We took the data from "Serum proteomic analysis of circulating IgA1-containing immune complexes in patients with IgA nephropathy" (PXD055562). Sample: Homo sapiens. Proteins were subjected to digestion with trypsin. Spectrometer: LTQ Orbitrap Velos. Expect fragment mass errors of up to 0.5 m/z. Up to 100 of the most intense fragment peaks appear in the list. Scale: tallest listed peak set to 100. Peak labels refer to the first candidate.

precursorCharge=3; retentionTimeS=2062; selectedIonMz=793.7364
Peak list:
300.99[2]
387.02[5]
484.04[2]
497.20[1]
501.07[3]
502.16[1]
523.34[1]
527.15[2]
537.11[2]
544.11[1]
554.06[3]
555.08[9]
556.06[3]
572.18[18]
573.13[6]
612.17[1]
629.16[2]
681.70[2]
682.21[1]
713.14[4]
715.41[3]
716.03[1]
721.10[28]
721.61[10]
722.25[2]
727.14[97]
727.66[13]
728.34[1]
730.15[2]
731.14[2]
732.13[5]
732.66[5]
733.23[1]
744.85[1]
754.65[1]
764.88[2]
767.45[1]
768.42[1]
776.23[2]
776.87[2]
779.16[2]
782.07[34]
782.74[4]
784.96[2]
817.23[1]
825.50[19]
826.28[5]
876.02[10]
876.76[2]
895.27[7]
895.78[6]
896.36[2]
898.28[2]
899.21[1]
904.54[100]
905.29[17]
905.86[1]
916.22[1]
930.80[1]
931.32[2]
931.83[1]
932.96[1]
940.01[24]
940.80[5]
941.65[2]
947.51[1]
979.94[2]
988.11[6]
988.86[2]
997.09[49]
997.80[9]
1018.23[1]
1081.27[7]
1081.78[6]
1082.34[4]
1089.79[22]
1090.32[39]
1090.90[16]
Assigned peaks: 681.70 -> y12^2 | 732.66 -> y13^2 | 782.07 -> y14^2 | 825.50 -> y15^2 | 876.02 -> y16^2 | 904.54 -> y17^2 | 940.01 -> y18^2 | 997.09 -> y19^2 | 1090.32 -> y20^2 | 727.14 -> y20^3 | 387.02 -> b3 | 501.07 -> b4 | 572.18 -> b5 | 730.15 -> b7 | 988.11 -> y19-H2O^2 | 502.16 -> b4 13C | 573.13 -> b5 13C
ID: SLWNAGTSVTCTLNHPSLPPQR
Confidence: 0.99
Lower-ranked matches: none close
Molecular formula: C103H163N31O32S | Precursor mass error: +3.0 ppm | Intensity explained: 63% | Backbone bonds with an ion: 9 of 21